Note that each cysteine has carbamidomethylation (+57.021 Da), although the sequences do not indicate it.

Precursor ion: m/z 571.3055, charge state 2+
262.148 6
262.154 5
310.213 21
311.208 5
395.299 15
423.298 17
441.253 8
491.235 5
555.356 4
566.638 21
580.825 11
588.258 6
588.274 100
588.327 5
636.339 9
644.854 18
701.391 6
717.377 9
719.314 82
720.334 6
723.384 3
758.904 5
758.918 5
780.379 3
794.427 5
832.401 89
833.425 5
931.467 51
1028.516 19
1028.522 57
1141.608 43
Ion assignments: 262.154 (y2 +SR), 588.274 (y5 +PND), 719.314 (y6 +M), 832.401 (y7 +I), 931.467 (y8 +V), 1028.522 (y9 +P), 310.213 (b3 +LPV), 423.298 (b4 +I), 1141.608 (prec), 441.253 (internal PVIM)
Shortlist: {"LPVIMPNDSR": "confident, 99%"}
Modified residues: none; Precursor error: +0.3 ppm; Bonds covered: 6 of 9; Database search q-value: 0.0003; Measured neutral mass: 1140.596 Da; Order not shown by the fragments: P6-D8, S9-R10

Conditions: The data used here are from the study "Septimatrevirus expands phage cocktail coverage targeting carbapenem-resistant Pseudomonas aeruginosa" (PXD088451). enzyme=trypsin. Measurements were performed with timsTOF HT as the instrument.